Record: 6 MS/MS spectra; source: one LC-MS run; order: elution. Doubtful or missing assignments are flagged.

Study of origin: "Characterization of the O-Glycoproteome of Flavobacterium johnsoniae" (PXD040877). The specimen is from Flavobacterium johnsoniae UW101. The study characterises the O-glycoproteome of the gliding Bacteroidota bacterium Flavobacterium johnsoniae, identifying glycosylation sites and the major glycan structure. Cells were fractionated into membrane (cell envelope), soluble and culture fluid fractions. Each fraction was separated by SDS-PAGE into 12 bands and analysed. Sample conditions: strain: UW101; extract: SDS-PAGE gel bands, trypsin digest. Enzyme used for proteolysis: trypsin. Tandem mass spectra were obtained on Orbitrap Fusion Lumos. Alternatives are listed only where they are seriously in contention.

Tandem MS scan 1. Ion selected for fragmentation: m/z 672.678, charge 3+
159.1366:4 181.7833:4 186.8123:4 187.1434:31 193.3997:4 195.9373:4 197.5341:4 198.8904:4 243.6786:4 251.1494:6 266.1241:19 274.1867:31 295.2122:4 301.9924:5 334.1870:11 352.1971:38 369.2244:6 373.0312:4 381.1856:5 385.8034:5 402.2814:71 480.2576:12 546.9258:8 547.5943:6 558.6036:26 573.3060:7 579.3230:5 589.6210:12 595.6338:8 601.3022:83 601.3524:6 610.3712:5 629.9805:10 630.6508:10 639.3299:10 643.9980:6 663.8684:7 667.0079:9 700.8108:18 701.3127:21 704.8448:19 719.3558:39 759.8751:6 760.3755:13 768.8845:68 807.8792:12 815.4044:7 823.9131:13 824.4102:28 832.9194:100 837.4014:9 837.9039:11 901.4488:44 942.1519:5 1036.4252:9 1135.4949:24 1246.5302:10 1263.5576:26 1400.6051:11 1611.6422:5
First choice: TLHQVYEQTQRDDVRK
Confidence in the match: 90%
Modified residues: none | Calculated mass: 2015.0185 Da | Stretches of unproven order: T1-L2, Y6-E7, Q8-D13, V14-K16
Peak annotations: 832.92 -> y13^2+, 601.30 -> y14^3+, 402.28 -> y3, 768.88 -> y12^2+, 901.45 -> y14^2+, 719.36 -> y11^2+, 352.20 -> b3, 187.14 -> a2, 824.41 -> y13-NH3^2+, 266.12 -> internal HQ, 823.91 -> y13-H2O^2+, 760.38 -> y12-NH3^2+, 480.26 -> b4, 807.88 -> b13^2+, 334.19 -> b3-H2O, 667.01 -> parent-NH3^3+, 573.31 -> y9^2+, 251.15 -> internal LH, 579.32 -> b5

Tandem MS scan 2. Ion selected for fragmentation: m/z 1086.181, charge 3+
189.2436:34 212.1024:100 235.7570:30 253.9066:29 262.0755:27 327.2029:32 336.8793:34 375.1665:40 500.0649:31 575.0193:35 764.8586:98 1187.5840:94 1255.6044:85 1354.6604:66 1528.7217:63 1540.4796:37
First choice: AAIAELQSHGYNVPNYPEDPQNDSEKEIK
Confidence in the match: 60%
Peak annotations: 212.10 -> internal PN, 764.86 -> y13^2+, 1187.58 -> y10, 1255.60 -> b12, 1354.66 -> b13, 1528.72 -> y13, 375.17 -> internal PNY, 327.20 -> b4

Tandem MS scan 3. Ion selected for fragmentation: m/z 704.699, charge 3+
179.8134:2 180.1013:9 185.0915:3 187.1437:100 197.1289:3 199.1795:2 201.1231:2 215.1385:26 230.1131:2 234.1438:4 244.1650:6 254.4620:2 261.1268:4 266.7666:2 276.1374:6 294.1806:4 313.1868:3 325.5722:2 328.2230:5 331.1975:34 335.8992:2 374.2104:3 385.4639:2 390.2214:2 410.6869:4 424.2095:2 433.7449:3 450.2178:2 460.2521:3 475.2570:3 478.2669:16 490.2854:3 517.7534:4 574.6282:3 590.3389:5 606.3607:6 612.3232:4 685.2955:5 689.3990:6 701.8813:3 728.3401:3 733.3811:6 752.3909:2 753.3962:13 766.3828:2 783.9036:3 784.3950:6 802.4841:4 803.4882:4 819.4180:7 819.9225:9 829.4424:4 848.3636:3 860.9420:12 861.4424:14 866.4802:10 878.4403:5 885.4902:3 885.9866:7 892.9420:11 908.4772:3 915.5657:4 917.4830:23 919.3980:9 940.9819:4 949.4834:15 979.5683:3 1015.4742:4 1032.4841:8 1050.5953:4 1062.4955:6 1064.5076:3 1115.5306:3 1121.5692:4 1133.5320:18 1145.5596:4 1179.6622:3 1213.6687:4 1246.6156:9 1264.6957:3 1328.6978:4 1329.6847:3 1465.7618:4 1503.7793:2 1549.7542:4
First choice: TIIM[+15.9949]ATHDYALLM[+15.9949]KFPSK
Confidence in the match: 99%
Modified residues: oxidation on M4 and oxidation on M13 | Calculated mass: 2111.0795 Da | Stretches of unproven order: T1-I2, S17-K18
Peak annotations: 187.14 -> a2, 331.20 -> y3, 215.14 -> b2, 917.48 -> y16-CH4SO^2+, 1133.53 -> b10, 478.27 -> y4, 949.48 -> y16^2+, 861.44 -> y15-CH4SO^2+ iso1, 753.40 -> y6, 860.94 -> y15-CH4SO^2+, 892.94 -> y15^2+, 866.48 -> y7, 1246.62 -> b11, 819.92 -> y14^2+ iso1, 819.42 -> y14^2+, 689.40 -> y6-CH4SO, 606.36 -> y5, 784.40 -> b7, 276.14 -> internal M[+15.9949]K, 733.38 -> y12^2+, 1062.50 -> b9, 328.22 -> b3, 1328.70 -> y11, 261.13 -> internal IM[+15.9949], 915.57 -> y8-CH4SO, 802.48 -> y7-CH4SO, 1213.67 -> y10, 1549.75 -> y13-NH3, 1465.76 -> y12, 1050.60 -> y9, 940.98 -> y16-NH3^2+, 234.14 -> y2, 374.21 -> internal IIM[+15.9949], 783.90 -> y13^2+, 313.19 -> y3-H2O, 1115.53 -> b10-H2O, 475.26 -> b4, 197.13 -> b2-H2O, 490.29 -> y8^2+, 433.74 -> y7^2+, 1264.70 -> y11-CH4SO, 979.57 -> y8, 185.09 -> internal PS, 460.25 -> y4-H2O, 766.38 -> b7-H2O, 450.22 -> b8^2+

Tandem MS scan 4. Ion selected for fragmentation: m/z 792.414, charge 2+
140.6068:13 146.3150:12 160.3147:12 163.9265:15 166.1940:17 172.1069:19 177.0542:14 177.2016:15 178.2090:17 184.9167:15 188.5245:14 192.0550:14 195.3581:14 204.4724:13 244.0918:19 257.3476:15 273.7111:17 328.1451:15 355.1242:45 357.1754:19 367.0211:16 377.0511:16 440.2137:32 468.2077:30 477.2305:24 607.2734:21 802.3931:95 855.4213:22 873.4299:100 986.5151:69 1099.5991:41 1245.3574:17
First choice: QADGLIIAPVENSEK
Confidence in the match: 90%
Modified residues: none | Calculated mass: 1582.8203 Da | Stretches of unproven order: Q1-L5, P9-E11, N12-K15
Peak annotations: 873.43 -> y8, 802.39 -> y7, 986.52 -> y9, 355.12 -> b4-NH3, 1099.60 -> y10, 440.21 -> internal PVEN, 468.21 -> b5-NH3, 477.23 -> y4, 855.42 -> y8-H2O, 172.11 -> a2, 357.18 -> internal ADGL, 244.09 -> internal EN

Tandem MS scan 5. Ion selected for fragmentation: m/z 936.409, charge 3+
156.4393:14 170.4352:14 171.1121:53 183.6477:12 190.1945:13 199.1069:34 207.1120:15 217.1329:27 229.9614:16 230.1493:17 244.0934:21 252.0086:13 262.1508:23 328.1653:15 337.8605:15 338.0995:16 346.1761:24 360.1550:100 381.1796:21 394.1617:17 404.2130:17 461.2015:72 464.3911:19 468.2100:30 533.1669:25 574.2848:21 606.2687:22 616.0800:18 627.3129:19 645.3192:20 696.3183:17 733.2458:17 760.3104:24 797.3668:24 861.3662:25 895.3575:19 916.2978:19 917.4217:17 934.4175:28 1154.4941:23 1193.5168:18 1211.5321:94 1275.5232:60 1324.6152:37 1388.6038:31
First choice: TPFDLAEC[+57.0215]ENELIGGYHTEYSSM[+15.9949]K
Confidence in the match: 90%
Modified residues: carbamidomethylation on C8 and oxidation on M23 | Calculated mass: 2806.2102 Da | Stretches of unproven order: T1-P2, E7-L12, G14-H17, E19-Y20, S22-K24
Peak annotations: 360.16 -> internal PFD, 1211.53 -> y11-CH4SO, 461.20 -> b4, 1275.52 -> y11, 171.11 -> a2, 1324.62 -> y12-CH4SO, 199.11 -> b2, 1388.60 -> y12, 468.21 -> y4, 934.42 -> y8-CH4SO, 861.37 -> y7, 533.17 -> internal EC[+57.0215]EN, 797.37 -> y7-CH4SO, 760.31 -> y6, 346.18 -> b3, 381.18 -> y3, 574.28 -> b5, 645.32 -> b6, 627.31 -> b6-H2O, 394.16 -> internal TEY, 404.21 -> y4-CH4SO, 230.15 -> y2-CH4SO, 696.32 -> y6-CH4SO, 328.17 -> b3-H2O

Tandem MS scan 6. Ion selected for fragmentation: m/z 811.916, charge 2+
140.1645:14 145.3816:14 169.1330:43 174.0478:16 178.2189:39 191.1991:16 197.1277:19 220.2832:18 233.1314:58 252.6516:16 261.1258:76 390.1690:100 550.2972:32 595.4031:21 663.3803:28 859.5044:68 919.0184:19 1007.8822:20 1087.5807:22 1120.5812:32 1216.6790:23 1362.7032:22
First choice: M[+15.9949]LELC[+57.0215]TPVIFANAK
Confidence in the match: 90%
Modified residues: oxidation on M1 and carbamidomethylation on C5 | Calculated mass: 1621.8208 Da | Stretches of unproven order: M1-L2, C5-T6, P7-V8, F10-K14
Peak annotations: 390.17 -> b3, 261.13 -> b2, 859.50 -> y8, 233.13 -> a2, 550.30 -> y5, 1120.58 -> y10, 663.38 -> y6, 1362.70 -> y12, 197.13 -> b2-CH4SO